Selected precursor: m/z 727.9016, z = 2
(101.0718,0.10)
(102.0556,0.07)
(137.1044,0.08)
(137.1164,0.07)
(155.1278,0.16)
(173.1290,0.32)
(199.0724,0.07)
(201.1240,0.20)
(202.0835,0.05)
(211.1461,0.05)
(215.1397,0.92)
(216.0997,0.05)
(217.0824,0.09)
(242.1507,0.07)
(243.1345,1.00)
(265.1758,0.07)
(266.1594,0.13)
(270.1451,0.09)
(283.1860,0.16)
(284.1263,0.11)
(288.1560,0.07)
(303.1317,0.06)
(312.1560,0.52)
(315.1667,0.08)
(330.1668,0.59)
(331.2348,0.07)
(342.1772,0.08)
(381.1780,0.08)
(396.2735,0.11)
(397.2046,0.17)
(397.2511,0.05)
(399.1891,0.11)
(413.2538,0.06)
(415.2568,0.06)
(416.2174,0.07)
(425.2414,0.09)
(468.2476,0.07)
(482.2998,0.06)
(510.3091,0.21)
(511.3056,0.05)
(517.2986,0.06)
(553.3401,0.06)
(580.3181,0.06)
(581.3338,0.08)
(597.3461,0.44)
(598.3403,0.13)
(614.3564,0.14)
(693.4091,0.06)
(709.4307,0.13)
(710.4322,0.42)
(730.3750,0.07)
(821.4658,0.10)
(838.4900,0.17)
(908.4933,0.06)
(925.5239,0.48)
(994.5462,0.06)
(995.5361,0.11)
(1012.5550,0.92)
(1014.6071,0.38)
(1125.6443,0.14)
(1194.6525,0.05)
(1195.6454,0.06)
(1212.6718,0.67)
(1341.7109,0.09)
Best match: IESLSSQLSNLQK[Label:13C(6)15N(2)]
Match confidence: very high
Monoisotopic mass: 1453.7868 Da; Mass error: +1.3 ppm; Matched intensity: 81%; Source protein: Lamin-B1 (LMNB1, P20700); Location: 300-312; Measured neutral mass: 1453.789 Da
Interpreted peaks: 243.1345 -> b2+; 215.1397 -> a2+; 1012.5550 -> y9+; 1212.6718 -> y11+; 330.1668 -> b3+; 312.1560 -> b3-H2O+; 925.5239 -> y8+; 597.3461 -> y5+; 710.4322 -> y6+; 173.1290 -> internal SL-CO; 510.3091 -> y4+; 201.1240 -> internal SL; 838.4900 -> y7+; 283.1860 -> y2+; 155.1278 -> y1+; 1125.6443 -> y10+; 266.1594 -> y2-NH3+; 995.5361 -> y9-NH3+; 396.2735 -> y3+; 821.4658 -> y7-NH3+; 101.0718 -> immonium Q; 425.2414 -> b4-H2O+; 1341.7109 -> y12+; 217.0824 -> internal ES; 270.1451 -> internal SLS-H2O; 315.1667 -> internal LSN; 137.1164 -> y1-H2O+; 265.1758 -> y2-H2O+; 416.2174 -> internal LSSQ; 102.0556 -> immonium E; 288.1560 -> internal SLS; 199.0724 -> internal ES-H2O; 242.1507 -> internal QL; 1195.6454 -> y11-NH3+; 580.3181 -> y5-NH3+; 303.1317 -> internal SSQ; 908.4933 -> y8-NH3+; 994.5462 -> y9-H2O+; 693.4091 -> y6-NH3+; 1194.6525 -> y11-H2O+; 202.0835 -> internal SN; 216.0997 -> internal SQ

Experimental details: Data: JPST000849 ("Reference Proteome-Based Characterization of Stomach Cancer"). The analysed material came from Homo sapiens. The sample: strain: SNU-16; material: cells; health: stomach cancer; fraction: fraction 6. Enzymatic digestion was performed using trypsin. These are HCD spectra acquired on Q Exactive.